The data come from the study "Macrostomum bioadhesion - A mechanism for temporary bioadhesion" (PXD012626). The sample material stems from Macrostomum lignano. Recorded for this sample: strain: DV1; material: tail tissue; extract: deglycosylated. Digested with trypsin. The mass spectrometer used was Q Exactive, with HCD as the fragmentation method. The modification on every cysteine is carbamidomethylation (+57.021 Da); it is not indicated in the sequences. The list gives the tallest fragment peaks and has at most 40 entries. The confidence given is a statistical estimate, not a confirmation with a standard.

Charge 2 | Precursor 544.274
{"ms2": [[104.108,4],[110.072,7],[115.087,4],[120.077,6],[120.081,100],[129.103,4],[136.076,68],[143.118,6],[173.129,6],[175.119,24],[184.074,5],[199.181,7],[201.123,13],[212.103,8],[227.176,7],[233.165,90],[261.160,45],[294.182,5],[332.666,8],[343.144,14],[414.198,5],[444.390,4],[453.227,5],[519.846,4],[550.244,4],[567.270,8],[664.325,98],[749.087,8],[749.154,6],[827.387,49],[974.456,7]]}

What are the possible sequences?
LFYPNMFR, 99%

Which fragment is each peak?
{"F immonium": 120.081, "Y immonium": 136.076, "y1": 175.119, "int(PN)": 212.103, "a2": 233.165, "b2": 261.160, "y5(2+)": 332.666, "int(PNM)": 343.144, "y6(2+)": 414.198, "y3": 453.227, "y4-NH3": 550.244, "y4": 567.270, "y5": 664.325, "y6": 827.387, "y7": 974.456}

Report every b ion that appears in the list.
b2.

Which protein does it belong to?
Uncharacterized protein (BOX15_Mlig004121g1, A0A267FPC2), residues 52 to 59; it is shared, with other genes numbering 1.

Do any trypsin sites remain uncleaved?
Count: 0.